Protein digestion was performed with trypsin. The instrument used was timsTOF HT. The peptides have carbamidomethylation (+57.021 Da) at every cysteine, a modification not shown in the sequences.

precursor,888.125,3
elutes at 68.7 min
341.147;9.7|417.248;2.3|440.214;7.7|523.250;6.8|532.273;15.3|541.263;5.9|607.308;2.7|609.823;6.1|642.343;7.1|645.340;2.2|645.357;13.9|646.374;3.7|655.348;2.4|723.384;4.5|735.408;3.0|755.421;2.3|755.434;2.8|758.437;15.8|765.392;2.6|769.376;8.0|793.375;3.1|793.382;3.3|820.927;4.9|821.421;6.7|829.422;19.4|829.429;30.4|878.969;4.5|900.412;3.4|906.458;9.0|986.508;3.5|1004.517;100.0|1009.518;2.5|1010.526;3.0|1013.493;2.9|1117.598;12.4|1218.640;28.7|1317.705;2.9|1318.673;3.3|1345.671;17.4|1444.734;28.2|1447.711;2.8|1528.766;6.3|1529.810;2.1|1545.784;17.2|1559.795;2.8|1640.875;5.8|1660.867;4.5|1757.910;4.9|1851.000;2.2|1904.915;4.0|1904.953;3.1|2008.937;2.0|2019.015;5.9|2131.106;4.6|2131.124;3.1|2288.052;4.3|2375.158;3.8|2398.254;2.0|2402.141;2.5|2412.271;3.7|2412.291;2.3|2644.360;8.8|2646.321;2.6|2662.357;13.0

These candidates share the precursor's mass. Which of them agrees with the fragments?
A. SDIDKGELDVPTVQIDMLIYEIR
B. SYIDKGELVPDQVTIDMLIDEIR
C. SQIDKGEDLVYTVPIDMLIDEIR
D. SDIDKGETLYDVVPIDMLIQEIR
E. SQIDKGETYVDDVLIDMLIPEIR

The answer is SYIDKGELVPDQVTIDMLIDEIR, option B. A count of matched b and y ions gives 2 for A, 23 for B, 11 for C, 2 for D and 3 for E.

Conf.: 99%
Identified fragments: 341.147 [int(PDQ)]; 417.248 [y3]; 440.214 [int(VPDQ)]; 532.273 [y4]; 541.263 [int(PDQVT)]; 607.308 [b5]; 609.823 [y10++]; 645.357 [y5]; 723.384 [y12++]; 758.437 [y6]; 793.375 [b7]; 820.927 [b15-H2O++]; 821.421 [b15-NH3++]; 829.429 [y14++]; 878.969 [y15++]; 906.458 [b8]; 986.508 [y8-H2O]; 1004.517 [y8]; 1009.518 [b18++]; 1117.598 [y9]; 1218.640 [y10]; 1317.705 [y11]; 1345.671 [b12]; 1444.734 [b13]; 1528.766 [b14-NH3]; 1545.784 [b14]; 1640.875 [b15-H2O]; 1904.915 [b17]; 2131.106 [b19]; 2375.158 [b21]; 2412.271 [y21]; 2662.357 [precursor]